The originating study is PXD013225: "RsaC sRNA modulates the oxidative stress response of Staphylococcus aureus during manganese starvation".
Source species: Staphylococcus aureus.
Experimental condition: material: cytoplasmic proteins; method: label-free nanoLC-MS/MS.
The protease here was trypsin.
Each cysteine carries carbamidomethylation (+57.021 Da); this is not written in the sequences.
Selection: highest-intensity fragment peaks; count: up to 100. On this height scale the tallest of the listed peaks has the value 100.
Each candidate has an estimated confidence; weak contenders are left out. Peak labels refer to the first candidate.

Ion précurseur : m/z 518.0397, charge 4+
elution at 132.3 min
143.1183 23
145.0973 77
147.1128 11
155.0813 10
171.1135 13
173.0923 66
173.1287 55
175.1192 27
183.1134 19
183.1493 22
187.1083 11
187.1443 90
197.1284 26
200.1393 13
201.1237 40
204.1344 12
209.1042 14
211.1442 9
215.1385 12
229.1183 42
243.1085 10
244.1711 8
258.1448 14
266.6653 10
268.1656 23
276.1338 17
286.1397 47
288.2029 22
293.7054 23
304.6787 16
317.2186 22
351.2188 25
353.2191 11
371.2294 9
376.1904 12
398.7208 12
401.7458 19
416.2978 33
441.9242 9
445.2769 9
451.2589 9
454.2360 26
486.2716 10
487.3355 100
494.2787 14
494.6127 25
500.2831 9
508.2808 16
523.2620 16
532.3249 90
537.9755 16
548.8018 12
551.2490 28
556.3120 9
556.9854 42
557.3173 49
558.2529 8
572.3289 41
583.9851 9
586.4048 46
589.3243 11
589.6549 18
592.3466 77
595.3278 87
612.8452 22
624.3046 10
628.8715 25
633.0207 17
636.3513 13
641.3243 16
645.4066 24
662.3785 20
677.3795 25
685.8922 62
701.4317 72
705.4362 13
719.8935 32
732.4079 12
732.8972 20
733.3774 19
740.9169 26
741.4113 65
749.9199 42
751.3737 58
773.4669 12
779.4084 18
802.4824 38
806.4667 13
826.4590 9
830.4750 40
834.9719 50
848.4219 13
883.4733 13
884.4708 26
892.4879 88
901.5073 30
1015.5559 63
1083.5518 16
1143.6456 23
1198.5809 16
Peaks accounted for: 175.12 y1 +R | 288.20 y2 +L | 416.30 y3 +K | 487.34 y4 +A | 244.17 y4^2 | 586.40 y5 +V | 293.71 y5^2 | 701.43 y6 +D | 351.22 y6^2 | 830.48 y7 +E | 901.51 y8 +A | 451.26 y8^2 | 1015.56 y9 +N | 508.28 y9^2 | 1143.65 y10 +K | 572.33 y10^2 | 628.87 y11^2 +L | 685.89 y12^2 +N | 749.92 y13^2 +Q | 500.28 y13^3 | 806.47 y14^2 +L | 537.98 y14^3 | 834.97 y15^2 +G | 556.99 y15^3 | 892.49 y16^2 +D | 595.33 y16^3 | 633.02 y17^3 +I | 173.09 b2 +AT | 200.14 y3-NH3^2 | 677.38 y12-NH3^2 | 740.92 y13-H2O^2 | 741.41 y13-NH3^2 | 826.46 y15-NH3^2 | 155.08 b2-H2O | 268.17 b3-H2O | 145.10 a2 | 143.12 int(GL-CO) | 171.11 int(GL) | 187.14 int(TI-CO) | 197.13 int(TI-H2O) | 201.12 int(ID-CO) | 215.14 int(TI) | 229.12 int(ID) | 243.11 int(QN) | 286.14 int(IDG) | 557.32 y15^3+i
Assignment: ATIDGLQNLKNAEDVAKLR [near certain, 99%]
Mods: none | Elemental formula: C88H153N27O30 | Calculated monoisotopic mass: 2068.1277 Da | Mass error: +1.0 ppm | Bonds covered: 17 of 18 | Protein: Small ribosomal subunit protein uS5 (rpsE, P66578) | Location: 139-157 | Precursor neutral mass: 2068.130 Da | Order taken from the database: A1-T2